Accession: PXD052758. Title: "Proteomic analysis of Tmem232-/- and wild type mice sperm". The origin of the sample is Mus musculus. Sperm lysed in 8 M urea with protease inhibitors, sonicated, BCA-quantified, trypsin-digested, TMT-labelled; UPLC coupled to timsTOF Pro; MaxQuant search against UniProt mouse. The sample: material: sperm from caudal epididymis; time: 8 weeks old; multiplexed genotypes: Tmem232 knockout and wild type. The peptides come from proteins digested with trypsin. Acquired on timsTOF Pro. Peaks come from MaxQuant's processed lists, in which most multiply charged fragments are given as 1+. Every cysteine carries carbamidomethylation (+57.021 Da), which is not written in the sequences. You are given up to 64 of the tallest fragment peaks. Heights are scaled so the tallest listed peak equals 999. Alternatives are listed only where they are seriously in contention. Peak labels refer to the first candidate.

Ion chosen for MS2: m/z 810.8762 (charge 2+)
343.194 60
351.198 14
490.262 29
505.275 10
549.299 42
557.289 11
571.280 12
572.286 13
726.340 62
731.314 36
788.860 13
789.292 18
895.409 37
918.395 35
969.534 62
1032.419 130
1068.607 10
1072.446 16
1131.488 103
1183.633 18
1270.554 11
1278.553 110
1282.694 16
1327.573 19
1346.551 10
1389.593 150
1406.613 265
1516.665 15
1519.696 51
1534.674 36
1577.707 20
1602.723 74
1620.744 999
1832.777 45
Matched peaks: 351.198 -> y3, 549.299 -> y5, 895.409 -> y7, 1032.419 -> y8, 1131.488 -> y9, 1278.553 -> y10, 1406.613 -> y11, 1519.696 -> y12, 343.194 -> b3, 490.262 -> b4, 726.340 -> b6, 1072.446 -> b8, 1270.554 -> b10, 1327.573 -> b11, 1389.593 -> y11-NH3, 1620.744 -> prec
Candidate peptides:
* TIQFVDWCPTGFK, carrying a sodium ion in place of a proton (+21.982 Da) at an undetermined site (0.90)
Observed mass: 1619.738 Da